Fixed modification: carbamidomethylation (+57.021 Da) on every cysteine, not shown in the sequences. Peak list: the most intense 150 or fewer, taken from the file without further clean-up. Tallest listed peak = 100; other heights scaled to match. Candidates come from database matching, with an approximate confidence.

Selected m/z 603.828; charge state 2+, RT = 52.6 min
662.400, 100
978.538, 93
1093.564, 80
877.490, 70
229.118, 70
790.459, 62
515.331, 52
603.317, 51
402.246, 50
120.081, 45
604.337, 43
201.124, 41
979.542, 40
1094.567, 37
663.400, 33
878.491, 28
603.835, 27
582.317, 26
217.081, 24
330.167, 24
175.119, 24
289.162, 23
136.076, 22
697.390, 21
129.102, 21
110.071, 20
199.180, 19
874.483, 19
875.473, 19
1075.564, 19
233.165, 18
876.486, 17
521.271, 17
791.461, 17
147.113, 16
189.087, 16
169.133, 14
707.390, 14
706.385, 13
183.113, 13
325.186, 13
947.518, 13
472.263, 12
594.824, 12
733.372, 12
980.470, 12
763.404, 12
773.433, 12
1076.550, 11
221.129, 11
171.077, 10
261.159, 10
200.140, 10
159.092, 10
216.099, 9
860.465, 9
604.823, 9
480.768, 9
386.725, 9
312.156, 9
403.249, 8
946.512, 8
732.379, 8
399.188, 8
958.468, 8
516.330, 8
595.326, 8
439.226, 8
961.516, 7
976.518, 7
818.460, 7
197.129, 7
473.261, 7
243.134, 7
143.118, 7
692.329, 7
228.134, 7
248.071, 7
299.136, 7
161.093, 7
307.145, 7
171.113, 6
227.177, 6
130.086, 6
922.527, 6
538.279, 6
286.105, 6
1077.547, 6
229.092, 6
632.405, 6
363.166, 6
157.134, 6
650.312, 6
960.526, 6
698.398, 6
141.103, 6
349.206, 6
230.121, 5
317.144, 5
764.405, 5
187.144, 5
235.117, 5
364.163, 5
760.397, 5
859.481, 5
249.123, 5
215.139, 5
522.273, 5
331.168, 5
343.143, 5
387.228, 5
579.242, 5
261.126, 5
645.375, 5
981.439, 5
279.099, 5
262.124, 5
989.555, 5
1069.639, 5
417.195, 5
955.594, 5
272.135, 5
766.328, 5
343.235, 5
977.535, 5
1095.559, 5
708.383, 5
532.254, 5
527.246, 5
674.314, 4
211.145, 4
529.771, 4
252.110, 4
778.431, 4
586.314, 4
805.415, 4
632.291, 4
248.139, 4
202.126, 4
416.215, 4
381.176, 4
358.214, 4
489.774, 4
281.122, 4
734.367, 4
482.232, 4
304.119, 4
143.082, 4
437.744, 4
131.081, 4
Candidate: IDTSQFILNR
Assignment confidence: almost certain
Mods: none
Calculated monoisotopic mass: 1205.6404 Da
Cleavages seen: 9 of 9
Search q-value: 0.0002
Observed mass: 1205.641 Da
Residues the ladder does not order: none
Identified fragments: 175.119 -> y1, 289.162 -> y2, 402.246 -> y3, 515.331 -> y4, 662.400 -> y5, 790.459 -> y6, 877.490 -> y7, 978.538 -> y8, 489.774 -> y8(2+), 1093.564 -> y9, 229.118 -> b2, 330.167 -> b3, 417.195 -> b4, 692.329 -> b6, 805.415 -> b7, 272.135 -> y2-17, 645.375 -> y5-17, 773.433 -> y6-17, 859.481 -> y7-18, 860.465 -> y7-17, 960.526 -> y8-18, 961.516 -> y8-17, 480.768 -> y8-18(2+), 1075.564 -> y9-18, 538.279 -> y9-18(2+), 312.156 -> b3-18, 399.188 -> b4-18, 527.246 -> b5-18, 674.314 -> b6-18, 201.124 -> a2, 594.824 -> prec-18(2+), 161.093 -> int. TS-28, 171.077 -> int. TS-18, 189.087 -> int. TS, 199.180 -> int. IL-28, 200.140 -> int. LN-28, 216.099 -> int. SQ, 217.081 -> int. DT, 227.177 -> int. IL, 228.134 -> int. LN, 233.165 -> int. FI-28, 261.159 -> int. FI, 299.136 -> int. TSQ-18, 317.144 -> int. TSQ, 363.166 -> int. SQF, 120.081 -> immonium F, 202.126 -> a2 iso1, 230.121 -> b2 iso1, 331.168 -> b3 iso1, 403.249 -> y3 iso1, 516.330 -> y4 iso1, 595.326 -> prec-18(2+) iso1, 663.400 -> y5 iso1, 791.461 -> y6 iso1, 878.491 -> y7 iso1, 979.542 -> y8 iso1, 1094.567 -> y9 iso1

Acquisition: The sample was taken from Mus musculus. Proteins were proteolysed with trypsin. Note that the data were acquired on Orbitrap Exploris 480 with HCD fragmentation.